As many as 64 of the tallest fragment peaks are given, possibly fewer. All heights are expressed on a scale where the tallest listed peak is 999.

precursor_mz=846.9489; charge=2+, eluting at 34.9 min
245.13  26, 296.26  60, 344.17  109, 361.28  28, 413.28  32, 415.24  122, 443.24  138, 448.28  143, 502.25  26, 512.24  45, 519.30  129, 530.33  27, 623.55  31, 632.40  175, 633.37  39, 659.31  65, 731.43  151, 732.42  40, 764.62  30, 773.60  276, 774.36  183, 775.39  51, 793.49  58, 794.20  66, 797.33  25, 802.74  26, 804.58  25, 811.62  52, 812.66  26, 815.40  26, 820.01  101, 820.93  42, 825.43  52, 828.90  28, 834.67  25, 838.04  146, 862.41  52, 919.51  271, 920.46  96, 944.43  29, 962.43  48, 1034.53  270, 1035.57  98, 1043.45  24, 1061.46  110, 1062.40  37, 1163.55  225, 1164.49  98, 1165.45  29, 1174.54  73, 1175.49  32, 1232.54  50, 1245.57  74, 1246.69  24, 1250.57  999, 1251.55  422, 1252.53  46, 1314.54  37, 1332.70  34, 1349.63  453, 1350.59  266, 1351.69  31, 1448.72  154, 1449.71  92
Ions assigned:
mz,ion
245.13,b2
344.17,b3
361.28,y3
415.24,a4
443.24,b4
448.28,y4
512.24,b5-18
519.30,y5
530.33,b5
632.40,y6
633.37,y6 isotope
659.31,b6
731.43,y7
732.42,y7 isotope
773.60,y15^2
774.36,b7
775.39,b7 isotope
838.04,parent-18^2
862.41,y8
919.51,y9
920.46,y9 isotope
944.43,b9-18
962.43,b9
1034.53,y10
1035.57,y10 isotope
1043.45,b10-18
1061.46,b10
1062.40,b10 isotope
1163.55,y11
1164.49,y11 isotope
1174.54,b11
1175.49,b11 isotope
1232.54,y12-18
1245.57,b12
1246.69,b12 isotope
1250.57,y12
1251.55,y12 isotope
1314.54,b13-18
1349.63,y13
1350.59,y13 isotope
1448.72,y14
1449.71,y14 isotope
Top candidate: FPVVSEDGMVLASITK (near certain, 99%)
Molecular formula: C76H125N17O24S; Calculated mass: 1691.8804 Da; Precursor error: +1.7 ppm; Matched intensity: 87%; Backbone bonds with an ion: 13 of 15; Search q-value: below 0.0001; Observed mass: 1691.883 Da

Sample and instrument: The biological source of the sample is Eubacterium limosum. Experimental condition: strain: ATCC 8486; genome: CP019962.1; material: cells; treatment: gamma-butyrobetaine as growth substrate; dose: 50 mM; medium: defined anaerobic low salt medium. Protease for the digest: trypsin. MS instrument: Orbitrap Fusion. Fragment masses are of low resolution, good to about 0.5 m/z.